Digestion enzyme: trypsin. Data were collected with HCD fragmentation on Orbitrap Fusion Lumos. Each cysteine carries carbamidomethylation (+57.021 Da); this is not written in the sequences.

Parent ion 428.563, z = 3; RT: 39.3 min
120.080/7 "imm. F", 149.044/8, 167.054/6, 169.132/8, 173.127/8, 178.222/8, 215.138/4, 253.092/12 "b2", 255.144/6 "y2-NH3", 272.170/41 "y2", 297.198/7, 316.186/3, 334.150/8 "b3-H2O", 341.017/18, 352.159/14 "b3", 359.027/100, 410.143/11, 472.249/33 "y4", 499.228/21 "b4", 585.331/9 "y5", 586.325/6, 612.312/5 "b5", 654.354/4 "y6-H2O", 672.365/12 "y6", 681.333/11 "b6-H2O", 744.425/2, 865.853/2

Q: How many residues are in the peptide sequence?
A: The peptide is 11 residues long.

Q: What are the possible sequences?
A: HDVFLSLAEPR, confident

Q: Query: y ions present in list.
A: y2, y4, y5 and y6.

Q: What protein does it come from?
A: Serine aminopeptidase S33 domain-containing protein (MSMEI_2550, I7FJU5), residues 346 to 356 (shared; other genes: 1).